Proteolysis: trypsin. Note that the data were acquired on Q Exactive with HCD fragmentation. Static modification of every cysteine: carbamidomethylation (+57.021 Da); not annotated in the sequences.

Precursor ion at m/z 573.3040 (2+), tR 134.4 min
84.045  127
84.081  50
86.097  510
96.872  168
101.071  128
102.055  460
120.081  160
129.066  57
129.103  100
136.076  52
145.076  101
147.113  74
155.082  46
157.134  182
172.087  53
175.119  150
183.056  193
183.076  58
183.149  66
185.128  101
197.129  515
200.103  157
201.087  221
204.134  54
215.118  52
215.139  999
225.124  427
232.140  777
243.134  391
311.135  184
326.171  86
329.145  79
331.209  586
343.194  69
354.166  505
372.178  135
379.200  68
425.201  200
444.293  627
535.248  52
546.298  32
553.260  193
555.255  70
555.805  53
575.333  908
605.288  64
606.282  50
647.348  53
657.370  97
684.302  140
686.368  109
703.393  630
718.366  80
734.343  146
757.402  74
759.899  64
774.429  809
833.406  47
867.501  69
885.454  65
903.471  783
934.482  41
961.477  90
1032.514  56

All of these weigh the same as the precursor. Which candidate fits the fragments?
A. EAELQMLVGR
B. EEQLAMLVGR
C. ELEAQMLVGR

C = ELEAQMLVGR.

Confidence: confident
Annotation: y1 +R = 175.12, y2 +G = 232.14, y3 +V = 331.21, y4 +L = 444.29, y5 +M = 575.33, y6 +Q = 703.39, y7 +A = 774.43, y8 +E = 903.47, b2 +EL = 243.13, b3 +E = 372.18, y6-NH3 = 686.37, y7-NH3 = 757.40, y8-H2O = 885.45, b2-H2O = 225.12, b3-H2O = 354.17, b4-H2O = 425.20, b5-H2O = 553.26, b6-H2O = 684.30, a1 = 102.06, a2 = 215.14, internal EA-H2O = 183.08, internal AQ = 200.10, internal EA = 201.09, internal EAQ-H2O = 311.14, internal EAQ = 329.15, imm. E-H2O = 84.05, imm. L/I = 86.10, imm. Q = 101.07